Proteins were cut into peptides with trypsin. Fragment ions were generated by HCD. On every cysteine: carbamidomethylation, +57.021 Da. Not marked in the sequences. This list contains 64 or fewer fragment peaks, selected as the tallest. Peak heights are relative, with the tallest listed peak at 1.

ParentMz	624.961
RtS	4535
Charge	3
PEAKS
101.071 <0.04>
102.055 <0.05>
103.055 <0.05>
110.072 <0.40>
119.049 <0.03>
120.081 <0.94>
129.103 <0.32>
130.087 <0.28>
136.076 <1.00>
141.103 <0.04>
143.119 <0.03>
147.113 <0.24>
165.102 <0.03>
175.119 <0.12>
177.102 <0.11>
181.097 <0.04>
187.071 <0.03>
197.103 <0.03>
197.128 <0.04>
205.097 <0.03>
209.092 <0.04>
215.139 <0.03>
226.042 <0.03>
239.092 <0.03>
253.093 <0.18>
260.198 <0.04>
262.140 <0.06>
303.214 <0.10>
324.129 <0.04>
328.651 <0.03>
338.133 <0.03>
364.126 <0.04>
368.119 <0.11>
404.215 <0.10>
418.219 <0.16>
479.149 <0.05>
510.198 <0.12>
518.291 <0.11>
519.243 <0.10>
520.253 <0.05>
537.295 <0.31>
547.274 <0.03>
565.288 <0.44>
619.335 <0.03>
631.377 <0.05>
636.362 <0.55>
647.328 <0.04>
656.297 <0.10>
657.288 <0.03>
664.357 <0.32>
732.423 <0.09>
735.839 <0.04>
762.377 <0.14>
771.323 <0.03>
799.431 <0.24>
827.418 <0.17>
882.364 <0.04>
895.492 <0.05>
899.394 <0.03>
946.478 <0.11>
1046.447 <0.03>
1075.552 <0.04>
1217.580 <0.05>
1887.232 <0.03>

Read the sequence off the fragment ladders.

The neutral mass calculated from the precursor m/z 624.961 and charge 3+ is 1871.861 Da.

Series: y; read from: C-terminus; start: water plus a proton (19.018):
y1 147.113: +128.095 = K
y2 262.140: +115.027 = D
y4 404.215: +142.075 = a mass that would fit A + A
y5 519.243: +115.028 = D
y6 656.297: +137.054 = H
y7 771.323: +115.026 = a mass that would fit D
y8 899.394: +128.071 = Q
y9 1046.447: +147.053 = F
From the last y ion to the whole peptide (MH+): 826.42 = a gap, left open

b ladder as read from the N-terminus, with a proton (1.007) as the base:
b(n) 418.219: +417.212 = a gap, left open
b(n) 565.288: +147.069 = F
b(n) 664.357: +99.069 = V
b(n) 827.418: +163.061 = Y
b(n) 1217.580: +390.162 = a gap, left open

That gives [gap 417.212]FVYFQ[gap 115.026]HD[gap 142.075]DK; these steps do not settle the rest.

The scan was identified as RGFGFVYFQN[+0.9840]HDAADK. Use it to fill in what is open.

- RGFG: calculated 417.212, observed 417.212
- N[+0.9840]: calculated 115.027, observed 115.026
- AA: calculated 142.074, observed 142.075
The whole peptide comes to 1871.859 Da, against 1871.861 measured.

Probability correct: 98%
Assignments: {"136.08": "immonium Y", "120.08": "immonium F", "636.36": "a6", "565.29": "b5", "110.07": "immonium H", "129.10": "y1-H2O", "664.36": "b6", "537.30": "a5", "130.09": "y1-NH3", "147.11": "y1", "253.09": "internal N[+0.9840]H", "827.42": "b7", "418.22": "b4", "368.12": "internal N[+0.9840]HD", "177.10": "internal GF-CO", "404.22": "y4", "656.30": "y6", "519.24": "y5", "262.14": "y2", "1217.58": "b10", "882.36": "y8-NH3", "647.33": "b6-NH3", "101.07": "immonium Q", "324.13": "internal HDA", "197.10": "b2-NH3", "899.39": "y8", "1046.45": "y9", "771.32": "y7", "187.07": "internal DA", "328.65": "y6^2+", "205.10": "internal GF", "547.27": "b5-H2O"}